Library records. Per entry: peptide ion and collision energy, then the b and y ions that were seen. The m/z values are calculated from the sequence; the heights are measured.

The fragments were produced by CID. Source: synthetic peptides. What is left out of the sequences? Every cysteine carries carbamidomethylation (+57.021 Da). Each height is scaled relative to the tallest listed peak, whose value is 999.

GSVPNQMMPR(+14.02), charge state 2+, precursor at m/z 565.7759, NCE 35
189.13	20	y1
286.19	70	y2
417.23	40	y3
444.21	999	y7(2+)
493.75	60	y8(2+)
537.27	50	y9(2+)
548.27	140	y4
676.33	20	y5
714.32	20	b7
790.37	10	y6
845.36	40	b8
887.42	170	y7
942.42	20	b9

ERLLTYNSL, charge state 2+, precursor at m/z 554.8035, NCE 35
219.13	208	y2
286.15	97	b2
333.18	153	y3
399.24	55	b3
445.74	28	b7(2+)
489.26	999	b8(2+)
490.28	28	y8(2+)
496.24	250	y4
512.32	597	b4
597.29	458	y5
613.37	389	b5
710.37	42	y6
776.43	305	b6
823.46	97	y7
890.47	347	b7
977.51	180	b8

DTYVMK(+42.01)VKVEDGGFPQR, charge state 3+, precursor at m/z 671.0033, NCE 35
380.15	40	b3
388.69	10	y7(2+)
400.23	120	y3
453.21	50	y8(2+)
479.21	60	b4
502.74	40	y9(2+)
504.27	110	b8(2+)
547.30	60	y4
553.80	90	b9(2+)
566.79	40	y10(2+)
604.32	70	y5
610.25	50	b5
616.33	60	y11(2+)
618.32	70	b10(2+)
661.34	999	y6
675.83	10	b11(2+)
701.38	70	y12(2+)
704.34	40	b12(2+)
732.86	70	b13(2+)
766.90	220	y13(2+)
776.37	80	y7
780.36	40	b6
806.39	140	b14(2+)
816.43	120	y14(2+)
879.43	100	b7
897.96	120	y15(2+)
905.41	120	y8
918.95	10	b16(2+)
948.49	10	y16(2+)
1004.48	100	y9
1007.52	30	b8
1106.59	50	b9

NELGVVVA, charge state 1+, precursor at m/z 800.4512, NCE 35
357.18	61	b3
414.20	77	b4
513.27	476	b5
557.37	154	y6
612.34	999	b6
711.40	953	b7

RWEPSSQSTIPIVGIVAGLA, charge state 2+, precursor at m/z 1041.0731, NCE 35
430.27	30	y5
586.79	40	b10(2+)
600.37	40	y7
699.44	50	y8
741.39	30	b13(2+)
769.90	50	b14(2+)
812.52	40	y9
826.44	210	b15(2+)
871.41	10	b7
875.98	330	b16(2+)
909.58	230	y10
911.50	390	b17(2+)
940.01	609	b18(2+)
996.55	999	b19(2+)
1022.66	20	y11
1172.57	310	b10
1382.71	110	b12
1481.77	220	b13
1538.80	20	b14
1651.88	100	b15
1750.95	30	b16

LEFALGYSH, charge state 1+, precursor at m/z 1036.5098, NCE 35
390.20	30	b3
406.17	100	y3
461.24	50	b4
463.19	350	y4
574.32	60	b5
576.28	330	y5
631.34	110	b6
647.31	250	y6
794.38	999	y7
881.44	280	b8
923.43	60	y8

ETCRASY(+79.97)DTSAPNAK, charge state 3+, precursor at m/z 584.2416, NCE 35
218.15	20	y2
231.10	10	b2
250.65	10	y5(2+)
294.16	20	y6(2+)
332.19	30	y3
344.68	80	y7(2+)
353.15	20	b6(2+)
402.20	20	y8(2+)
429.25	999	y4
474.67	120	b7(2+)
500.28	629	y5
523.71	70	y9(2+)
532.18	170	b8(2+)
547.23	60	b4
587.31	20	y6
602.75	40	y11(2+)
618.27	50	b5
626.22	100	b10(2+)
661.74	130	b11(2+)
680.80	50	y12(2+)
688.36	280	y7
705.30	30	b6
710.27	10	b12(2+)
760.81	90	y13(2+)
767.29	20	b13(2+)
802.81	30	b14(2+)
803.39	330	y8
811.34	10	y14(2+)
948.33	10	b7
1046.42	60	y9
1063.36	20	b8

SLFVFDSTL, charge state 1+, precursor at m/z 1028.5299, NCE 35
348.19	80	b3
435.21	10	y4
447.26	150	b4
582.28	280	y5
594.33	220	b5
681.35	200	y6
709.36	340	b6
796.39	519	b7
828.41	170	y7
897.44	999	b8
941.50	40	y8

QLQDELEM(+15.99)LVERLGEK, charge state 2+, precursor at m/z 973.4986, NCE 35
602.36	666	y5
731.40	999	y6
750.87	166	b12(2+)
830.47	500	y7
852.93	333	y14(2+)
900.45	666	b15(2+)
909.47	500	y15(2+)
943.56	500	y8
1090.59	166	y9
1215.59	333	b10
1219.64	333	y10
1461.76	166	y12
1613.82	333	b13
1704.85	500	y14